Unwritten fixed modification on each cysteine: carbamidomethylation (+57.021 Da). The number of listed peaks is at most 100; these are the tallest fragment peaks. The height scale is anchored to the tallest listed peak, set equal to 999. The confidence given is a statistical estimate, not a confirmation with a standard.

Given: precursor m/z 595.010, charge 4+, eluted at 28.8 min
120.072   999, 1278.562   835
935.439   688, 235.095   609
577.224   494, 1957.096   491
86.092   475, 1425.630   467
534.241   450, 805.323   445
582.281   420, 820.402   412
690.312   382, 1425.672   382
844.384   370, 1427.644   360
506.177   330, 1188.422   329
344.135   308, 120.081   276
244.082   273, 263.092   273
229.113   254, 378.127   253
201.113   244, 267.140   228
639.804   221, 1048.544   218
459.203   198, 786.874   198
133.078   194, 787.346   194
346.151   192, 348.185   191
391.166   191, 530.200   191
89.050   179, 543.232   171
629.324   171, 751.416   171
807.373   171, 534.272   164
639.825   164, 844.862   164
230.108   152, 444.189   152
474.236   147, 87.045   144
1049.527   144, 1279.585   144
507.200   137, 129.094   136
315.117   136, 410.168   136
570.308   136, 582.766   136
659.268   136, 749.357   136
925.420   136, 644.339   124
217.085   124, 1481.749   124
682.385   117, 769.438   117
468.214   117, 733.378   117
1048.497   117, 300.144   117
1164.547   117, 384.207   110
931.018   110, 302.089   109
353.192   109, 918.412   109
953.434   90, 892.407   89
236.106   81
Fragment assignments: y3+ +NSK = 348.185; y8+ = 820.402; y9+ +D = 935.439; y10+ +L = 1048.544; y11++ +D = 582.281; y12+ +D = 1278.562; y12++ = 639.804; y13+ +F = 1425.630; y14++ +F = 786.874; y15++ +D = 844.384; b3+ +DFQ = 391.166; b5+ +DA = 577.224; b6+ +L = 690.312; b7+ +D = 805.323; y6-H2O+ = 644.339; y9-NH3+ = 918.412; y16-NH3++ = 892.407; int(FDD) = 378.127; int(DFF) = 410.168; Imm-F = 120.081
ID: DFQDALDFFDDLDASKGENSK
Match confidence: near certain
Modified residues: none
Chemical formula: C103H149N25O40
Theoretical neutral mass: 2376.0394 Da
Backbone bonds with an ion: 11 of 20
Protein: DUF262 domain-containing protein (DD776_00050, A0A496JG95)
Protein positions: 140-160
Organism: Helicobacter pylori
Residues the ladder does not order: D1-Q3, D4-A5, A14-E18, N19-K21

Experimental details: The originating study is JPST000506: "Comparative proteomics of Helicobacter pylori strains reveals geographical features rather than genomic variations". Protease for the digest: trypsin.